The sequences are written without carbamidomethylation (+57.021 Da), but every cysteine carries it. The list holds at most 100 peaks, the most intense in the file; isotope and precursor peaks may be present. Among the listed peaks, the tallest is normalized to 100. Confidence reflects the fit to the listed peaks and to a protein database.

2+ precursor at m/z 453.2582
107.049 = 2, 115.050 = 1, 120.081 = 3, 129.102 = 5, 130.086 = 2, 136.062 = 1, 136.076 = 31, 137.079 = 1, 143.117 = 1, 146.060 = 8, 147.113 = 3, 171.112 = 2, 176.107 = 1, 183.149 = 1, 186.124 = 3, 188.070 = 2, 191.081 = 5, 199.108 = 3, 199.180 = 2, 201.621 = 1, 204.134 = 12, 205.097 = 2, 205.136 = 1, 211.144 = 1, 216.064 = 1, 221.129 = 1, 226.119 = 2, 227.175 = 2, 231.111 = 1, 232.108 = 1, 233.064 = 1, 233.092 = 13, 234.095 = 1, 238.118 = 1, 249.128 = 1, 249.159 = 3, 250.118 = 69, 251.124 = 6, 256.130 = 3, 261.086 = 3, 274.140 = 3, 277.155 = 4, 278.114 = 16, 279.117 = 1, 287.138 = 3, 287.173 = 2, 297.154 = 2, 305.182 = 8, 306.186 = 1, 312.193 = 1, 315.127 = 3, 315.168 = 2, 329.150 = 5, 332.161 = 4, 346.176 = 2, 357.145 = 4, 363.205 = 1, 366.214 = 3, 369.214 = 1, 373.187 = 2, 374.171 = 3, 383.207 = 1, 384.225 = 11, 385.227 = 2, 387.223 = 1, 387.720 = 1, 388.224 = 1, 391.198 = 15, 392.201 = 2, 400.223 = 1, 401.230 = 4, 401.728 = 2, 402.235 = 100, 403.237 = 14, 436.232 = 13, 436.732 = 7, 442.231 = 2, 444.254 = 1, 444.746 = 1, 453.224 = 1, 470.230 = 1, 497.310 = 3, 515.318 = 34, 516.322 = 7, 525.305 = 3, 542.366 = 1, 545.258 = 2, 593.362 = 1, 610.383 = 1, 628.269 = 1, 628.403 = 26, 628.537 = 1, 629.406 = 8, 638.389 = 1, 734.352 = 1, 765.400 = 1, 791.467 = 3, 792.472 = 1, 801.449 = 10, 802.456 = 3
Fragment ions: 129.102 = y_1-H2O, 130.086 = y_1-NH3, 136.076 = imm(Y), 137.079 = imm(Y) 13C, 147.113 = y_1, 171.112 = PT-CO internal, 183.149 = IP-CO internal, 186.124 = y_2-H2O, 199.108 = PT internal, 199.180 = LI-CO internal, 201.621 = y_4 2+, 204.134 = y_2, 205.136 = y_2 13C, 211.144 = IP internal, 227.175 = LI internal, 238.118 = PTG-H2O internal, 249.159 = y_5-H2O 2+, 250.118 = a_2, 251.124 = a_2 13C, 256.130 = PTG internal, 261.086 = b_2-NH3, 277.155 = YL internal, 278.114 = b_2, 279.117 = b_2 13C, 287.173 = y_3-H2O, 305.182 = y_3, 306.186 = y_3 13C, 312.193 = IPT internal, 363.205 = a_3, 369.214 = IPTG internal, 373.187 = b_3-H2O, 374.171 = b_3-NH3, 384.225 = y_4-H2O, 385.227 = y_4-H2O 13C, 391.198 = b_3, 392.201 = b_3 13C, 402.235 = y_4, 403.237 = y_4 13C, 444.254 = prec-H2O 2+, 444.746 = prec-NH3 2+, 497.310 = y_5-H2O, 515.318 = y_5, 516.322 = y_5 13C, 628.403 = y_6, 629.406 = y_6 13C, 791.467 = y_7, 792.472 = y_7 13C
Ranking:
- NYLIPTGK 0.99
Modifications: none
Molecular formula: C42H68N10O12
Calculated mass: 904.5018 Da
Precursor mass error: +0.0 ppm
Precursor neutral mass: 904.502 Da
Order not fixed by the main ion series: none

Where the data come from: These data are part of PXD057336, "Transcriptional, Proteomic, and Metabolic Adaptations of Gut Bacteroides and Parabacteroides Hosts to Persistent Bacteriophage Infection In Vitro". Enzyme: trypsin. Spectra were acquired by HCD fragmentation; the instrument was Orbitrap Exploris 480.